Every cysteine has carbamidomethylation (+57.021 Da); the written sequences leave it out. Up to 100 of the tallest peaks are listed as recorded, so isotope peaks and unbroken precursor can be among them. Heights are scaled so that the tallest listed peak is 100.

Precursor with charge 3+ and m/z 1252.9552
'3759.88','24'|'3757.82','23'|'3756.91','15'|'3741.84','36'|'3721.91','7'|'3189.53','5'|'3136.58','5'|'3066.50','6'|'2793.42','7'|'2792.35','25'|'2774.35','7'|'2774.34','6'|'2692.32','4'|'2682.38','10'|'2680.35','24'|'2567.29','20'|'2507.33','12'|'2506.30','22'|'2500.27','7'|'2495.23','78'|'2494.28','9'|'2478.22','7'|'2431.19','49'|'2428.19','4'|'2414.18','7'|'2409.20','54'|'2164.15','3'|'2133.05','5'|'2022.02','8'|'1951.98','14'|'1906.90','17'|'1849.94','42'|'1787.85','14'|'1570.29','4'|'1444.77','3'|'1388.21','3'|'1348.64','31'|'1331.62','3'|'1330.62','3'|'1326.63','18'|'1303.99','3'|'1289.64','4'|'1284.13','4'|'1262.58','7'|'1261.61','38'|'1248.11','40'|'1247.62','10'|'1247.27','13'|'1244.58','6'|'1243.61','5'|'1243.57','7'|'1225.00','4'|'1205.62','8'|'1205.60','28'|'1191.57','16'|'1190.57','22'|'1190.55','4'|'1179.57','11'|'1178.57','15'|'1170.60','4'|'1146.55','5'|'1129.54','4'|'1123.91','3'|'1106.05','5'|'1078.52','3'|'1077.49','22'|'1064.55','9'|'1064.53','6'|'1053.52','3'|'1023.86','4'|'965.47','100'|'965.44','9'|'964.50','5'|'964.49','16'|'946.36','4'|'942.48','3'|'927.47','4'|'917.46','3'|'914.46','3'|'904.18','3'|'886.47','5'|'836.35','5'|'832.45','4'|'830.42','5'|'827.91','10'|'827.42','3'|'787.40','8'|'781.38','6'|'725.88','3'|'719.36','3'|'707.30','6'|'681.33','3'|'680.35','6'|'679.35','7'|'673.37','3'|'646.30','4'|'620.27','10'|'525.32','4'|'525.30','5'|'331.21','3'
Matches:
#1 NGTFEASEQILASPTSTATPVTNLFDVPSTAYN(deam)GVR, 85%
Matched intensity: 49%
Backbone bonds with an ion: 17 of 35
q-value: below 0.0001
Order taken from the database: N1-A6, P14-T15, S16-A18, P20-V21, T22-L24, F25-D26, P28-S29, T30-N33, G34-R36
Ion assignments:
ion	m/z
y3	331.21
int PVTNL	525.30
b6	620.27
b7	707.30
y7	781.38
y15²⁺	827.91
b8	836.35
y17-NH3²⁺	917.46
y9	965.47
y20-H2O²⁺	1053.52
y10	1064.53
b10	1077.49
y21²⁺	1106.05
b11	1190.57
b11 isotope	1191.57
b12-H2O	1243.61
precursor-NH3³⁺	1247.27
precursor-NH3³⁺ isotope	1247.62
b12	1261.61
y25²⁺	1284.13
y12	1326.63
b13-H2O	1330.62
b13-NH3	1331.62
b13	1348.64
y27-H2O²⁺	1388.21
b18-H2O	1787.85
b19	1906.90
y18	1951.98
y23	2409.20
b24-NH3	2414.18
b24	2431.19
y24-H2O	2478.22
y25	2567.29
y26	2680.35
b27-H2O	2774.35
b27	2792.35
y27	2793.42

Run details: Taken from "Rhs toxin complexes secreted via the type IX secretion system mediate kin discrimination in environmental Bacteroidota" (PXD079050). Sample from Chryseobacterium nematophagum. Sample conditions: material: culture supernatant (secreted proteins); genotype: wild type; time: overnight culture; extract: TCA precipitation. The sample was digested using trypsin. Spectra from timsTOF HT.